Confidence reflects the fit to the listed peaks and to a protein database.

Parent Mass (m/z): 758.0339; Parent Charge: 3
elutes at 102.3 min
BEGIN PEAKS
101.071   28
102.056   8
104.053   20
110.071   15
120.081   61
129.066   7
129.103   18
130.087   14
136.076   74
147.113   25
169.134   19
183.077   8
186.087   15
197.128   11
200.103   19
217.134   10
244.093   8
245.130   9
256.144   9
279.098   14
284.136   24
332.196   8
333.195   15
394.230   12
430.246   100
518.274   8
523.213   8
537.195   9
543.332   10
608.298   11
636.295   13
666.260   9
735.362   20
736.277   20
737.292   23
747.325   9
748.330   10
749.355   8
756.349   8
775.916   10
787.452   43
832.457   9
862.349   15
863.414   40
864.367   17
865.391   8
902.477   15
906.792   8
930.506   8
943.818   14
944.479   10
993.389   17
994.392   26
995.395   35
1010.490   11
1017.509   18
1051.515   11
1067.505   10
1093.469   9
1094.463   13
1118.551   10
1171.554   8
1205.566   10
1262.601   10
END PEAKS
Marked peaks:
* 147.113 = y(1) +K
* 333.195 = y(2) +W
* 430.246 = y(3) +P
* 543.332 = y(4) +L
* 787.452 = y(6) +PF
* 394.230 = y(6)²⁺
* 902.477 = y(7) +D
* 1017.509 = y(8) +D
* 1118.551 = y(9) +T
* 1205.566 = y(10) +S
* 1262.601 = y(11) +G
* 186.087 = b(2) +AN
* 523.213 = b(5) +CPH
* 636.295 = b(6) +I
* 735.362 = b(7) +V
* 863.414 = b(8) +Q
* 1010.490 = b(9) +F
* 1067.505 = b(10) +G
* 865.391 = b(16)²⁺
* 129.103 = y(1)-H2O
* 130.087 = y(1)-NH3
* 608.298 = a(6)
* 217.134 = int. PF-CO
* 245.130 = int. PF
* 101.071 = imm. Q
* 110.071 = imm. H
* 120.081 = imm. F
Leading candidate: ANCPHIVQFGSTDDPFLPWK (secure)
PTMs: none
Molecular formula: C105H150N26O29S
Monoisotopic mass: 2271.0783 Da
Precursor mass error: +0.7 ppm
Bonds covered: 15 of 19
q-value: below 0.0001
From protein: Serine hydrolase RBBP9 (Rbbp9, O88851)
Species: Mus musculus
Observed mass: 2271.080 Da
Residues whose order the peaks leave open: A1-N2, C3-H5, P15-F16

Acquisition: The sample comes from Mus musculus. Sample conditions: strain: C57BL/10J; extract: SDS lysate, MED FASP LysC and trypsin digest. Protease for the digest: trypsin. Setup: Q Exactive HF, HCD.